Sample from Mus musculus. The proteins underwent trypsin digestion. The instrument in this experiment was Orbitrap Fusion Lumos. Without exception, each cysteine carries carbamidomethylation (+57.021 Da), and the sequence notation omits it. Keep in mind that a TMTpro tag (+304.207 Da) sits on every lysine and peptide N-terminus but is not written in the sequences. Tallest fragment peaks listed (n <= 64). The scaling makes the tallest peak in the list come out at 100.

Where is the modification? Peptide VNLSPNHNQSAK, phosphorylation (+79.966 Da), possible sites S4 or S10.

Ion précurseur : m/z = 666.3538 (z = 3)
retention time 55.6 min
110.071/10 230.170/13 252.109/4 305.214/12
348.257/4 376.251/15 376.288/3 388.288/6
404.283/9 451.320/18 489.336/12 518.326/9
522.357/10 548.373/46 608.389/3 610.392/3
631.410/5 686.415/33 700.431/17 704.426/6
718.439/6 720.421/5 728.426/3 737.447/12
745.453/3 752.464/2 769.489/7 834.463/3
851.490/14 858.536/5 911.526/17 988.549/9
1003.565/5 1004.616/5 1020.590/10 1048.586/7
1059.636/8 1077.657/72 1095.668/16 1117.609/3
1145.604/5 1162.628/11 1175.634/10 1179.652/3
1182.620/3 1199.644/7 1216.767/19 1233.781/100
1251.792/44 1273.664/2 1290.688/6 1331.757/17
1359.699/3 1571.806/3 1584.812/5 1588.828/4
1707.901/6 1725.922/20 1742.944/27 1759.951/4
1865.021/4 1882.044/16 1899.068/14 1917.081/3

Localization to S4 is in line with y4 at 737.447, y5 at 851.490 and y6 at 988.549; localization to S10 is not. The modified site is S4, giving VNLS[Phospho]PNHNQSAK.

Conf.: high, 99%
Labelled peaks:
ion	m/z
y1	451.320
b4-H3PO4	700.431
b6-H3PO4	911.526
y5	851.490
whole tag	305.214
y4	737.447
b8-H3PO4	1162.628
imm(H)	110.071
y2	522.357
y6	988.549
b2	518.326
b1	404.283
b7-H3PO4	1048.586
y8	1199.644
b9-H3PO4	1290.688
y4-NH3	720.421
b3	631.410
y5-NH3	834.463
y8-NH3	1182.620
a1	376.288